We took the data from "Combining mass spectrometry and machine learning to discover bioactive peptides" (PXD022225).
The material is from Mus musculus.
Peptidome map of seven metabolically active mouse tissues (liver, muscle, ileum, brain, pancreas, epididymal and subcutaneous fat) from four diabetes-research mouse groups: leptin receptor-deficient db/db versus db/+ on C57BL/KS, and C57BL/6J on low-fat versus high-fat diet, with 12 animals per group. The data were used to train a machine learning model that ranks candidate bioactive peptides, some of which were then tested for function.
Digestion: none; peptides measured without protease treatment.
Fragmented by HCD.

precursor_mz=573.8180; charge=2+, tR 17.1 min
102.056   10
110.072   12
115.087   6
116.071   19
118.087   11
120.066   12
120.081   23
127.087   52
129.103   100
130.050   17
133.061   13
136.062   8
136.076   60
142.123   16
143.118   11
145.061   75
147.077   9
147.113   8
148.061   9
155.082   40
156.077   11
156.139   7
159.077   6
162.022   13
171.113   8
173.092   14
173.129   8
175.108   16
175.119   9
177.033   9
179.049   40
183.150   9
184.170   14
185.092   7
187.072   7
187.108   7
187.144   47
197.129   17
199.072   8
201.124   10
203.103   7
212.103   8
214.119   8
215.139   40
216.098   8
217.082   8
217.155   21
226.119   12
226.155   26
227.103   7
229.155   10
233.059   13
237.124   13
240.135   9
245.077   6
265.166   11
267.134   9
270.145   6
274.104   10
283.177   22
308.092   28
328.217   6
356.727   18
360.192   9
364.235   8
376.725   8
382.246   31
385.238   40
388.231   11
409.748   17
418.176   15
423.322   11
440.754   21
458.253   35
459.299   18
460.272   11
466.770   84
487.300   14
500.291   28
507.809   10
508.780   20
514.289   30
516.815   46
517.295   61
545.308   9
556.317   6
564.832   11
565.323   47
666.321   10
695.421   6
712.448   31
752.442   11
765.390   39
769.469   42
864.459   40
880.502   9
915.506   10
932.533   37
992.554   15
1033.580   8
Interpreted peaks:
y1-H2O: 102.056
y1: 120.066
F immonium: 120.081
a2: 127.087
b2: 155.082
b3-H2O: 265.166
y2: 267.134
b3: 283.177
b4-H2O: 364.235
b4: 382.246
b8++: 440.754
b9++: 514.289
y9++: 545.308
y5: 666.321
y6: 765.390
y7: 864.459
b8: 880.502
y8: 992.554
Candidates: {"GPKVVRNEFT": "99%"}
Calculated monoisotopic mass: 1145.6193 Da
Mass error: +1.9 ppm
Explained intensity: 20%
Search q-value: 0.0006
Stretches of unproven order: R6-E8